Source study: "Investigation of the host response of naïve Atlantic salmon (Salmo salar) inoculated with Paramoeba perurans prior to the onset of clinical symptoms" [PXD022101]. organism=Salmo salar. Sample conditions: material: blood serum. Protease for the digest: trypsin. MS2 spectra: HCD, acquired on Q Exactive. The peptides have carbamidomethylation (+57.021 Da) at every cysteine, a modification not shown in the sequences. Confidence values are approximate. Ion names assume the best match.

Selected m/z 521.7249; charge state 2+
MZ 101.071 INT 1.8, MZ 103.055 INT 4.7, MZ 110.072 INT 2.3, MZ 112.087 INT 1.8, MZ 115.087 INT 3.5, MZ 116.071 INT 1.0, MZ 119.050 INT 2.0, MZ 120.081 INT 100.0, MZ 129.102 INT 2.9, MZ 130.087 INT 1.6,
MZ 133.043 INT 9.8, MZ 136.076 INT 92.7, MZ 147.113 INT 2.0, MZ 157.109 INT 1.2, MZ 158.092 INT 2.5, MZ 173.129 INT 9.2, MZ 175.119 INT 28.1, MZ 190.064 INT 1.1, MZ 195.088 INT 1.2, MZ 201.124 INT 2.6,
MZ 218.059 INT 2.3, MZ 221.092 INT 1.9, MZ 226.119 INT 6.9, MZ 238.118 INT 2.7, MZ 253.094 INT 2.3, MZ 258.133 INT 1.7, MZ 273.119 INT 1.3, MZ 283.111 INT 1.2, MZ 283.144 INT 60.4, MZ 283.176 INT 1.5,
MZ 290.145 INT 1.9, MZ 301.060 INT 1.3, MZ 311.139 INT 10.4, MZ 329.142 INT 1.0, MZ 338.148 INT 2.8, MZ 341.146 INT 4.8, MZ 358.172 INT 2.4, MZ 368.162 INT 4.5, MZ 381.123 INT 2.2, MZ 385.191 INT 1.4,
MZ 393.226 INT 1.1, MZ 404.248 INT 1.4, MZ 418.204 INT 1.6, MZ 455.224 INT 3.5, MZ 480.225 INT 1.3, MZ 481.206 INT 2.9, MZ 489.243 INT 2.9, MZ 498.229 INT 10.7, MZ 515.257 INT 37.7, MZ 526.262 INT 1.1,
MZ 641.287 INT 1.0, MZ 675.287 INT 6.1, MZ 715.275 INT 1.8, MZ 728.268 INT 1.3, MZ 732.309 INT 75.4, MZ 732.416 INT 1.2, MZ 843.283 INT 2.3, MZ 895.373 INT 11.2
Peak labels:
  101.071 imm(Q)
  112.087 imm(R-NH3)
  120.081 imm(F)
  133.043 imm(C(cam))
  136.076 imm(Y)
  157.109 y1-H2O
  158.092 y1-NH3
  175.119 y1
  190.064 GC-CO internal
  218.059 GC internal
  221.092 YG internal
  226.119 PQ internal
  258.133 y4^2+
  273.119 y2-NH3
  283.144 a2
  290.145 y2
  311.139 b2
  329.142 y5-H2O^2+
  338.148 y5^2+
  341.146 PQD internal
  368.162 b3
  381.123 YGC internal
  418.204 y3
  498.229 y4-NH3
  515.257 y4
  675.287 y5
  732.309 y6
  895.373 y7
Peptide matches: {"FYGCPQDR": "99%"}
Theoretical neutral mass: 1041.4338 Da
Precursor error: +1.4 ppm
Cleavages seen: 7 of 7
Observed mass: 1041.435 Da
Order taken from the database: none